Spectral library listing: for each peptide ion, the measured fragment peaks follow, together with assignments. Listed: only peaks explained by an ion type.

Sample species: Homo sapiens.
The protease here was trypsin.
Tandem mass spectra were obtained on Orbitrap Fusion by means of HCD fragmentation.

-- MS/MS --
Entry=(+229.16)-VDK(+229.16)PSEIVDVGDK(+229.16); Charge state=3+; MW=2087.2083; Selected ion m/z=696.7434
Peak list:
230.170 [999] intact tag
301.245 [81] a1
329.236 [99] b1
376.275 [521] y1
401.264 [84] b3++
444.264 [322] b2
491.303 [67] y2
493.313 [51] b5++
548.323 [262] y3
557.828 [467] b6++
614.371 [218] b7++
647.392 [306] y4
663.903 [90] b8++
721.418 [437] b9++
762.418 [229] y5
801.515 [52] b3
822.981 [119] y11++
856.981 [47] b12++
861.485 [147] y6
880.503 [39] y12++
974.575 [60] y7
1114.638 [60] b6
1287.698 [152] y10
1441.834 [58] b9
Assignment confidence: confident

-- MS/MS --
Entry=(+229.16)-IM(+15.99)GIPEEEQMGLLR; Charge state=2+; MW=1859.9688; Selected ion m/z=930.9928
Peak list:
158.092 [58] y1-NH3
175.118 [353] y1
230.169 [936] intact tag
271.175 [82] y2-NH3
315.258 [810] a1
343.253 [303] b1
356.144 [80] int PEE
426.290 [74] b2-CH4SO
458.306 [61] y4
483.311 [316] b3-CH4SO
485.184 [69] int PEEE
547.309 [109] b3
589.353 [37] y5
596.396 [345] b4-CH4SO
613.245 [82] int PEEEQ
660.392 [206] b4
717.408 [141] y6
822.489 [54] b6-CH4SO
846.450 [125] y7
898.991 [999] prec-CH4SO++
951.525 [64] b7-CH4SO
975.490 [133] y8
1080.578 [78] b8-CH4SO
1144.568 [38] b8
1184.563 [53] y10-NH3
1201.584 [752] y10
1314.666 [62] y11
1353.687 [47] y12-H2O
1371.693 [221] y12
1396.684 [44] b11-CH4SO
1454.727 [520] y13-CH4SO
Assignment confidence: confident